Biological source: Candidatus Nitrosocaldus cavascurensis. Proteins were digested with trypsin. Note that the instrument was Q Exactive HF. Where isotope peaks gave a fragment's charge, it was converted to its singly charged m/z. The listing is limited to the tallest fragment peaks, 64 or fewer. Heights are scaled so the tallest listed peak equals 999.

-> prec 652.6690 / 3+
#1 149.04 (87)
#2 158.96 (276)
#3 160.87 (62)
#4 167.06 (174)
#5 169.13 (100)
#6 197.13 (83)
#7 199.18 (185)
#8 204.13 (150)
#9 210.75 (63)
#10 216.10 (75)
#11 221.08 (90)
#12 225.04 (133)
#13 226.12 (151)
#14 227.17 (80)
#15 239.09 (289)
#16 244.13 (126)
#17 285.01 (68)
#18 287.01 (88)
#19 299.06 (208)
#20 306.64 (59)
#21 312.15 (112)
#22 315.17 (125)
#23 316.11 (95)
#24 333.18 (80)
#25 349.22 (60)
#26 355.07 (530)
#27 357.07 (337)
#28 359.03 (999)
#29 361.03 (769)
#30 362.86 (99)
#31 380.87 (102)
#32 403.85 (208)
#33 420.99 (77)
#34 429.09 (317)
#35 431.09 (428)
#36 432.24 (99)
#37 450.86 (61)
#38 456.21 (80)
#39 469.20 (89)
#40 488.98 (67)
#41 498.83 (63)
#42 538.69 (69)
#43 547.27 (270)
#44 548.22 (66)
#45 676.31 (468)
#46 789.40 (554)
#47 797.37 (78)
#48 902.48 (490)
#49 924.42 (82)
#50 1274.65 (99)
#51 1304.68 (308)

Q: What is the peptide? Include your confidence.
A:
1. GSVAGNPVDGSILIEDVEGK | 0.99

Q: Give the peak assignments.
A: y(2) +GK at 204.13, y(3) +E at 333.18, y(4) +V at 432.24, y(5) +D at 547.27, y(6) +E at 676.31, y(7) +I at 789.40, y(8) +L at 902.48, y(12) at 1274.65, b(3) +GSV at 244.13, b(4) +A at 315.17, b(9) at 797.37, b(3)-H2O at 226.12, b(6)-NH3 at 469.20, internal PVD at 312.15, internal PVDGS at 456.21

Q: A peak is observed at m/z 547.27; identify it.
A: Ion y(5) is the peak at m/z 547.27: the last 5 residues (DVEGK), charge 1+.